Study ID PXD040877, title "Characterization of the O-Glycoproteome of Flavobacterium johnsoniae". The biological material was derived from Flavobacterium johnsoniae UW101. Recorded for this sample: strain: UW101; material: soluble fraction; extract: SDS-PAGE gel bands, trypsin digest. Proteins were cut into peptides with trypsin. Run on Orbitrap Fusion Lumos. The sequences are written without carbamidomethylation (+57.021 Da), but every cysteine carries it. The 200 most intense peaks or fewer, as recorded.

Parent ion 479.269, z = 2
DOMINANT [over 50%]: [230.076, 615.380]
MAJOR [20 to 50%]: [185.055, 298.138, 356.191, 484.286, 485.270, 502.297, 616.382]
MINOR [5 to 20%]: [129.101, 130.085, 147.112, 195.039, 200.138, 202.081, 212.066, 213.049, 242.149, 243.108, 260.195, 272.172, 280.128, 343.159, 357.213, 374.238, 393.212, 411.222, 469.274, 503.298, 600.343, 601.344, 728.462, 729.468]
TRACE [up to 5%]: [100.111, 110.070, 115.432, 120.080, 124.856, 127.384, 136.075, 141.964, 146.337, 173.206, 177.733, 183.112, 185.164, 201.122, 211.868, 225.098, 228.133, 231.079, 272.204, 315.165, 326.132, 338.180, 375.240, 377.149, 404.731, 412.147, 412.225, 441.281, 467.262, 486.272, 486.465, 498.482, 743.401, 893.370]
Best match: DNIIQNIK, firm
Modifications: none; Chemical formula: C41H72N12O14; Explained intensity: 73%; Cleavages seen: 6 of 7; Organism: Flavobacterium johnsoniae; Order not shown by the fragments: D1-N2
Identified fragments:
129.101: y1-H2O
130.085: y1-NH3
147.112: y1
200.138: NI-CO internal
202.081: a2
212.066: b2-H2O
213.049: b2-NH3
228.133: NI internal
230.076: b2
231.079: b2 isotope
242.149: IQ internal
243.108: QN internal
260.195: y2
315.165: a3
326.132: b3-NH3
343.159: b3
356.191: IQN internal
357.213: y3-NH3
374.238: y3
375.240: y3 isotope
469.274: NIIQ internal
484.286: y4-H2O
485.270: y4-NH3
486.272: y4-NH3 isotope
502.297: y4
503.298: y4 isotope
615.380: y5
616.382: y5 isotope
728.462: y6
729.468: y6 isotope